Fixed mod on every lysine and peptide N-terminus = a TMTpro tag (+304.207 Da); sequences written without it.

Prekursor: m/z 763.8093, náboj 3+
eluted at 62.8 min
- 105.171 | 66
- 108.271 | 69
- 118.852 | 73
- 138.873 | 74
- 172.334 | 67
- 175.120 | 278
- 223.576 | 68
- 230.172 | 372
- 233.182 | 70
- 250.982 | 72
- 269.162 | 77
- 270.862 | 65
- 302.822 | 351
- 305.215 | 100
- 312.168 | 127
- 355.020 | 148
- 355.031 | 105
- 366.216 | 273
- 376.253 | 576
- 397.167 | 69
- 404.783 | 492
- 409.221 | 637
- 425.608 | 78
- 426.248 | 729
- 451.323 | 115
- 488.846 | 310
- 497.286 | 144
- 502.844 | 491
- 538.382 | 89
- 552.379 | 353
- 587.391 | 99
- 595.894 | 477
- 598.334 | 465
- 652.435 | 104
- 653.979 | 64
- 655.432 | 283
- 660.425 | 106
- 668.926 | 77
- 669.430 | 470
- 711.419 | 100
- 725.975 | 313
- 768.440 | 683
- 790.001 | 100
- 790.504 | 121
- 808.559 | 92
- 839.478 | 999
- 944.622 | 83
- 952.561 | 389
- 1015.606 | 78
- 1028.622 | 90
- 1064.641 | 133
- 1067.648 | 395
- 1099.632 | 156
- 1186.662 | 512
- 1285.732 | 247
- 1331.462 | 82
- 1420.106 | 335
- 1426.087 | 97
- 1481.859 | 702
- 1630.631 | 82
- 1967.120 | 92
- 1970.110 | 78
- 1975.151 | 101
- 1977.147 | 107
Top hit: AKPVVSFIAGITAPPGR
Confidence: 0.99
Alternatives: none found
Mods: only the fixed ones
Chemical formula: C94[13C]14H179N23[15N]4O26
Calculated monoisotopic mass: 2288.3866 Da
Precursor mass error: +8.5 ppm
Matched intensity: 66%
Backbone bonds with an ion: 13 of 16
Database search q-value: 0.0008
Source protein: Succinate--CoA ligase [ADP/GDP-forming] subunit alpha, mitochondrial (Suclg1, Q9WUM5)
Residues: 279-295
Taxon: Mus musculus
Precursor neutral mass: 2288.406 Da
Residues whose order the peaks leave open: P3-V4, P14-G16
Peak assignments:
mz,ion
175.120,y1
426.248,y4
497.286,y5
598.334,y6
711.419,y7
768.440,y8
839.478,y9
952.561,y10
1099.632,y11
1186.662,y12
1285.732,y13
1481.859,y15
376.253,b1
808.559,b2
404.783,b2^2
502.844,b4^2
552.379,b5^2
595.894,b6^2
669.430,b7^2
725.975,b8^2
790.001,b10^2
312.168,y3-NH3
409.221,y4-NH3
660.425,b7-H2O^2
305.215,cleaved tag
790.504,b10^2+i

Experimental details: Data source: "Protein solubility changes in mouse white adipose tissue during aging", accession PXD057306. Organism(s): Mus musculus. Recorded for this sample: run type: fraction series; material: white adipose tissue; fraction: basic pH reverse phase fraction 26. Proteins were subjected to digestion with trypsin. Mass spectrometer Q Exactive HF, fragmentation HCD.